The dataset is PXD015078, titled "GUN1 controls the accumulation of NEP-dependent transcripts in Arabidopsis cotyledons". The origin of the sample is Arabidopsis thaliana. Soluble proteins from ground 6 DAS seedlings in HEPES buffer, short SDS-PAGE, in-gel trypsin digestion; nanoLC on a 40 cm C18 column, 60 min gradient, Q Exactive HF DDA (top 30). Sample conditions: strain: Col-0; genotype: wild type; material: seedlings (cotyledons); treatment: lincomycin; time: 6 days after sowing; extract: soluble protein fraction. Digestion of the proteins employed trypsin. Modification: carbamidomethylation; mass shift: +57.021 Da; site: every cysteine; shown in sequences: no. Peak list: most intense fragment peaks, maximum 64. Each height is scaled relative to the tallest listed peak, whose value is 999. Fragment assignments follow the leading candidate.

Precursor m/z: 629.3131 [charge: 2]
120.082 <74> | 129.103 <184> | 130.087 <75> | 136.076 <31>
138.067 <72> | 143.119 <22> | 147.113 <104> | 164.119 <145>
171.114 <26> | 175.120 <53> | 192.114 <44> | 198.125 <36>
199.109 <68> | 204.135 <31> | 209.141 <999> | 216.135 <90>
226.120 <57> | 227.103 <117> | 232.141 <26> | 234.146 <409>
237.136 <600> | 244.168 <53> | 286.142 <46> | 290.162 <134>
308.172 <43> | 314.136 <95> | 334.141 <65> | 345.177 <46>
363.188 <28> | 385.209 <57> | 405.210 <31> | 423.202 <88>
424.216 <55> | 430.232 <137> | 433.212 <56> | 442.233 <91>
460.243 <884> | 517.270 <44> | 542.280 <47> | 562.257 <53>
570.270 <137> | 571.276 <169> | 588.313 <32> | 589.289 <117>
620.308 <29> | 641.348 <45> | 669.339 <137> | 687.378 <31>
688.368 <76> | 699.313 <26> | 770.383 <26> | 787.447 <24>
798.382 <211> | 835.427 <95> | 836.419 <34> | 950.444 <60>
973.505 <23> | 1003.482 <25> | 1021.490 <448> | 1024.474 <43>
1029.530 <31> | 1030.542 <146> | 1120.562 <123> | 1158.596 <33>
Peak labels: 120.082 -> imm(F) | 129.103 -> y1-H2O | 130.087 -> y1-NH3 | 143.119 -> internal-VA-CO | 147.113 -> y1 | 171.114 -> internal-VA | 199.109 -> internal-EP-CO | 209.141 -> a2 | 216.135 -> y2-H2O | 227.103 -> internal-EP | 234.146 -> y2 | 237.136 -> b2 | 286.142 -> y5-H2O++ | 290.162 -> b3-H2O | 308.172 -> b3 | 314.136 -> internal-PES | 334.141 -> internal-ADF | 345.177 -> y3-H2O | 363.188 -> y3 | 423.202 -> b4 | 433.212 -> internal-VADF | 442.233 -> y4-H2O | 460.243 -> y4 | 570.270 -> b5 | 571.276 -> y5-H2O | 589.289 -> y5 | 620.308 -> precursor-H2O++ | 641.348 -> a6 | 669.339 -> b6 | 688.368 -> y6 | 770.383 -> a7 | 798.382 -> b7 | 835.427 -> y7 | 950.444 -> y8 | 1003.482 -> y9-H2O | 1021.490 -> y9 | 1024.474 -> b9 | 1120.562 -> y10
Rank 1: HVADFVEPESK
Match confidence: 99%
Other possibilities: n/a
PTMs: none; Elemental formula: C56H84N14O19; Theoretical neutral mass: 1256.6037 Da; Precursor error: +6.3 ppm; Share of listed intensity explained: 82%; Cleavages seen: 10 of 10; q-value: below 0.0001; Measured neutral mass: 1256.612 Da